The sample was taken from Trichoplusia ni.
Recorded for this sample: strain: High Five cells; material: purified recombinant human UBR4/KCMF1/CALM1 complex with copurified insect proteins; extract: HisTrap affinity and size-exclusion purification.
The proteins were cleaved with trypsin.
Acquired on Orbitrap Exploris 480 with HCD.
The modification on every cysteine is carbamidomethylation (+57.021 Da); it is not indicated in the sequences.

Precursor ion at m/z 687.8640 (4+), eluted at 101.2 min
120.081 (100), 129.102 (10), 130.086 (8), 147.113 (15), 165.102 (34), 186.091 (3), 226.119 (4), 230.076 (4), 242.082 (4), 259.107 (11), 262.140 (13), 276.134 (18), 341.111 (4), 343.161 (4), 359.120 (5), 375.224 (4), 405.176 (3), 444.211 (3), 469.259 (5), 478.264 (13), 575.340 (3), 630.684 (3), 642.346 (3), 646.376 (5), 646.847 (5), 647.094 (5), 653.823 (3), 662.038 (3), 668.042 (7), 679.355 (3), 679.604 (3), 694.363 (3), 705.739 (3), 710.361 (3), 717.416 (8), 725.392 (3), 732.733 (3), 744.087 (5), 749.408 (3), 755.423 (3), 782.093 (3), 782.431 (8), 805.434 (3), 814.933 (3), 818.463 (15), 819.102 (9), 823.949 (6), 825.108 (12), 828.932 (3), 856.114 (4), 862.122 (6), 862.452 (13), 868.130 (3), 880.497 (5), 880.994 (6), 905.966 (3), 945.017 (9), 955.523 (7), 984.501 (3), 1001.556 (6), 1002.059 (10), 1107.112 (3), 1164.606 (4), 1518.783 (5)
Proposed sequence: FQEDNLLELHRADLVHTAASLLDK
Confidence in the match: 0.99
Mods: none
Molecular formula: C121H194N34O39
Monoisotopic mass: 2747.4242 Da
Precursor mass error: +1.0 ppm
Cleavages seen: 16 of 23
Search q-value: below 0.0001
From protein: U5 small nuclear ribonucleoprotein 200 kDa helicase (LOC113505650, A0A7E5WTU0)
Protein positions: 946-969
Organism: Trichoplusia ni
Precursor neutral mass: 2747.427 Da
Ion assignments:
- 120.081: immonium F
- 129.102: y1-H2O
- 130.086: y1-NH3
- 147.113: y1
- 230.076: internal-DN
- 259.107: b2-NH3
- 262.140: y2
- 276.134: b2
- 341.111: internal-EDN-H2O
- 343.161: internal-DNL
- 359.120: internal-EDN
- 375.224: y3
- 405.176: b3
- 469.259: y9-H2O++
- 478.264: y9++
- 575.340: y5
- 646.376: y6
- 668.042: y18+++
- 705.739: y19+++
- 717.416: y7
- 755.423: y14++
- 782.093: y21+++
- 782.431: y21+++ 13C
- 818.463: y8
- 823.949: y15++
- 825.108: y22+++
- 880.497: y16++
- 880.994: y16++ 13C
- 945.017: y17++
- 955.523: y9
- 1001.556: y18++
- 1002.059: y18++ 13C